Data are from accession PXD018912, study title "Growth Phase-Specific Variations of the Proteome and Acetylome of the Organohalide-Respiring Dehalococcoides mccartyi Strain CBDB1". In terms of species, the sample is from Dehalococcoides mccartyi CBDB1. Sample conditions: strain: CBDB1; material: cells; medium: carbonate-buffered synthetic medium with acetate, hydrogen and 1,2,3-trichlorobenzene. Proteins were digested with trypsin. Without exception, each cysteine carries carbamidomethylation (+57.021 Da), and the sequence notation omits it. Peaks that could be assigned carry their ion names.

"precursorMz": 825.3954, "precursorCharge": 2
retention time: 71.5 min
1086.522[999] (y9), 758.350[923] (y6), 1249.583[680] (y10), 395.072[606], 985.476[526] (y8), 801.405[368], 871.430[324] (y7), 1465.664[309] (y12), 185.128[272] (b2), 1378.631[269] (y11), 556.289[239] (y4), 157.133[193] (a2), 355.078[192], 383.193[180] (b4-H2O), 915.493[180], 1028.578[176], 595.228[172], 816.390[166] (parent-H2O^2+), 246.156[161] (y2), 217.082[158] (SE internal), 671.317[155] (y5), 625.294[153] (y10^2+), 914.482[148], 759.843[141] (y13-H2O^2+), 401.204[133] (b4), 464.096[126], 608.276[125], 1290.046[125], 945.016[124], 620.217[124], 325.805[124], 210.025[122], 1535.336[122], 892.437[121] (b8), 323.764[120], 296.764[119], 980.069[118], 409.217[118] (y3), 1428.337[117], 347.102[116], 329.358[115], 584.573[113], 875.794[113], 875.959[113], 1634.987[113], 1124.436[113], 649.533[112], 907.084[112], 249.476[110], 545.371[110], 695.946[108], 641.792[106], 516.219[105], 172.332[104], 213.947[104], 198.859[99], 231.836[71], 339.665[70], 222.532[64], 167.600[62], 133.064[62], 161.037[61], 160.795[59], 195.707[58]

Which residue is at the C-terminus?
Arginine, R.

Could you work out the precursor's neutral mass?
The neutral mass is 1648.776 Da, from (m/z − 1.00728) × 2.

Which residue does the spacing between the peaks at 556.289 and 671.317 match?
Measured gap 115.028 versus residue mass 115.027: a match to aspartate (D).

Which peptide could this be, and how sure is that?
1) IASEYTNISDFYAR	confident, 99%

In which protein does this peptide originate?
ATP phosphoribosyltransferase (cbdbA828, A0A916KME3), residues 371 to 384.

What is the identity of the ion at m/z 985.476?
m/z 985.476 is identified as y8, representing the last 8 residues (NISDFYAR), charge 1+.

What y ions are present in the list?
y2, y3, y4, y5, y6, y7, y8, y9, y10, y11 and y12.

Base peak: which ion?
Ion: y9. m/z: 1086.522. Corresponds to the last 9 residues (TNISDFYAR), charge 1+.